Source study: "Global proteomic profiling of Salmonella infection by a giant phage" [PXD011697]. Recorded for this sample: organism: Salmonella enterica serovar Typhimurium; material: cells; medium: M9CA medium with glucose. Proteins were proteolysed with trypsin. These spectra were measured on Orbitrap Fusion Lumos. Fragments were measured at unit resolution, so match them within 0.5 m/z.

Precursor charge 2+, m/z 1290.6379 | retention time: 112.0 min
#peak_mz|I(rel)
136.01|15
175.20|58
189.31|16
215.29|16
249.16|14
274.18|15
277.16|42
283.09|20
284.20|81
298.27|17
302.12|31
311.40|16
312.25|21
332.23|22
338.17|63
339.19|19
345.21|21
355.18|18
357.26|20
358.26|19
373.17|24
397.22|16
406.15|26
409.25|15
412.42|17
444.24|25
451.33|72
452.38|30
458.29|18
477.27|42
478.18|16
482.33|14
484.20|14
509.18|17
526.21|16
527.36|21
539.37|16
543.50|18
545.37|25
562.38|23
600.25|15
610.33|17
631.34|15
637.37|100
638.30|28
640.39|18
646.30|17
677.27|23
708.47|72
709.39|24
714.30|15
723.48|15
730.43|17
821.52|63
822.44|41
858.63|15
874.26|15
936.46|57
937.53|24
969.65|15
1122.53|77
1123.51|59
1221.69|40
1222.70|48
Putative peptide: TSLAGDTLDNSNGIVWDLAWLYR 99%
PTMs: none | Calculated mass: 2579.2656 Da | Error: -1.7 ppm | Bond coverage: 15 of 22 | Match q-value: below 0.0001 | Measured neutral mass: 2579.261 Da | Residues whose order the peaks leave open: T1-S2, G5-D6, L8-D9, N10-I14
Peak identities: 136.01 -> immonium Y | 175.20 -> y1 | 189.31 -> b2 | 274.18 -> a3 | 284.20 -> b3-18 | 302.12 -> b3 | 338.17 -> y2 | 345.21 -> a4 | 355.18 -> b4-18 | 373.17 -> b4 | 412.42 -> b5-18 | 451.33 -> y3 | 452.38 -> y3 M+1 | 527.36 -> b6-18 | 545.37 -> b6 | 637.37 -> y4 | 638.30 -> y4 M+1 | 646.30 -> b7 | 708.47 -> y5 | 709.39 -> y5 M+1 | 821.52 -> y6 | 822.44 -> y6 M+1 | 874.26 -> b9 | 936.46 -> y7 | 937.53 -> y7 M+1 | 1122.53 -> y8 | 1123.51 -> y8 M+1 | 1221.69 -> y9